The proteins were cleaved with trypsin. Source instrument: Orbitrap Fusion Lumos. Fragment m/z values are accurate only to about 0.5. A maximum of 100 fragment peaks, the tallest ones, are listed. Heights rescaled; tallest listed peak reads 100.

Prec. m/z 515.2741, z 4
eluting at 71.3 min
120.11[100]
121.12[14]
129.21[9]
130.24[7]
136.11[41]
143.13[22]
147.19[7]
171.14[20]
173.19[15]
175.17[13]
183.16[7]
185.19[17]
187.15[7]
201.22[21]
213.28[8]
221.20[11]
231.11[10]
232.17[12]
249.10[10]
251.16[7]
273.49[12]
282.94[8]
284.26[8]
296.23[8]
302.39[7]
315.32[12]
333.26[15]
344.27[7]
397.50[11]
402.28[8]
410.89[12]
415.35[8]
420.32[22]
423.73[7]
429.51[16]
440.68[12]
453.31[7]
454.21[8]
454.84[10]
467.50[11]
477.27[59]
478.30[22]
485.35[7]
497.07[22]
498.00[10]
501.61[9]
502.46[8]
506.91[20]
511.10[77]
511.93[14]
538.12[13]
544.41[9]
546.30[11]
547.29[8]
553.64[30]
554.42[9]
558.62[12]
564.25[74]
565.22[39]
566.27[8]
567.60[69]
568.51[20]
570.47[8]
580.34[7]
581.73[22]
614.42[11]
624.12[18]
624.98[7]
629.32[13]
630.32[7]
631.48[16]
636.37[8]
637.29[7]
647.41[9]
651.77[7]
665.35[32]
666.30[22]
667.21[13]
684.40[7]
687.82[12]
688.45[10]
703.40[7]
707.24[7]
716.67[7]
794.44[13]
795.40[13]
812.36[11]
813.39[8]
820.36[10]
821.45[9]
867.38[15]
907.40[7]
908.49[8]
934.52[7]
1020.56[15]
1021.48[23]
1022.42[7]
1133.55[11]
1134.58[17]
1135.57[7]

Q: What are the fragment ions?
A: 175.17 y1, 232.17 y2, 333.26 y3, 420.32 y4, 477.27 y5, 564.25 y6, 665.35 y7, 812.36 y8, 201.22 b2, 429.51 b8^2, 1020.56 b9, 1133.55 b10, 567.60 b10^2, 624.12 b11^2, 402.28 y4-18, 546.30 y6-18, 647.41 y7-18, 794.44 y8-18, 795.40 y8-17, 183.16 b2-18, 296.23 b3-18, 173.19 a2, 120.11 imm(F), 136.11 imm(Y), 478.30 y5 13C

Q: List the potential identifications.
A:
* LSLPHHTAYIIFTSGSTGR - 99%

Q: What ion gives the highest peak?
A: m/z 120.11: imm(F), the immonium ion of phenylalanine.

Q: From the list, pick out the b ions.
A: b2, b8, b9, b10 and b11.